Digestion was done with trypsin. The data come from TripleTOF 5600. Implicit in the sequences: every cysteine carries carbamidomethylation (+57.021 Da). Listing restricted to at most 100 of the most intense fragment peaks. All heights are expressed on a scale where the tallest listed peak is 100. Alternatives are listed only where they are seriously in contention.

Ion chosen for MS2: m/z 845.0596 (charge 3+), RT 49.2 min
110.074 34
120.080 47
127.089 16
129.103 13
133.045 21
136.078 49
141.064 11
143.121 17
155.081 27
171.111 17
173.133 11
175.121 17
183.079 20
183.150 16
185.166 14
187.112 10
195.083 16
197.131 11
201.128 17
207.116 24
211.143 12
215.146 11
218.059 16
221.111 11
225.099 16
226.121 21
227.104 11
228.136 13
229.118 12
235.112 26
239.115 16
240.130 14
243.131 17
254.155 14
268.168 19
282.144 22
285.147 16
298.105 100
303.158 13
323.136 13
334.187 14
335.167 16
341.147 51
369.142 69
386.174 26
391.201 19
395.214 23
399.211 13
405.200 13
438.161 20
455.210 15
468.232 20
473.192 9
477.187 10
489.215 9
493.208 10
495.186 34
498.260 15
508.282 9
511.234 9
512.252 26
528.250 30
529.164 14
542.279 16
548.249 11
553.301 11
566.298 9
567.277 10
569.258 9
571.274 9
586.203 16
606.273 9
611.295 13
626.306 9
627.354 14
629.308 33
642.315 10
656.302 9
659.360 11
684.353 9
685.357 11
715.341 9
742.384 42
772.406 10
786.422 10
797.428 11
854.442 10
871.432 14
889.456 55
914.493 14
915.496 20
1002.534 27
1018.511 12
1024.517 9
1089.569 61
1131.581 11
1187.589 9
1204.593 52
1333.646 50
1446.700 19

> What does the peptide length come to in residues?
Length: 23 residues.

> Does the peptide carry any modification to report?
Yes. Mods: cyclisation to pyroglutamate on the N-terminus.

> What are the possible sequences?
(-17.03)-QADACGIYAGPLEDSLFLTHSER
How sure: near certain, 99%
Also possible: none

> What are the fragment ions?
110.074 immonium H | 120.080 immonium F | 133.045 immonium C(cam) | 136.078 immonium Y | 155.081 a2 | 175.121 y1 | 183.079 b2 | 183.150 internal PL-CO | 211.143 internal PL | 218.059 internal CG | 225.099 internal HS | 226.121 internal AGP | 239.115 internal TH | 268.168 internal GPL | 298.105 b3 | 341.147 a4 | 369.142 b4 | 391.201 y3 | 511.234 y4-NH3 | 528.250 y4 | 529.164 b5 | 586.203 b6 | 611.295 y5-H2O | 629.308 y5 | 715.341 y12-NH3++ | 742.384 y6 | 772.406 y13++ | 871.432 y7-H2O | 889.456 y7 | 1002.534 y8 | 1089.569 y9 | 1187.589 y10-NH3 | 1204.593 y10 | 1333.646 y11 | 1446.700 y12

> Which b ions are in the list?
b2, b3, b4, b5 and b6.

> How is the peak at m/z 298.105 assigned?
The ion at m/z 298.105 is b3, corresponding to the first 3 residues (QAD), charge 1+.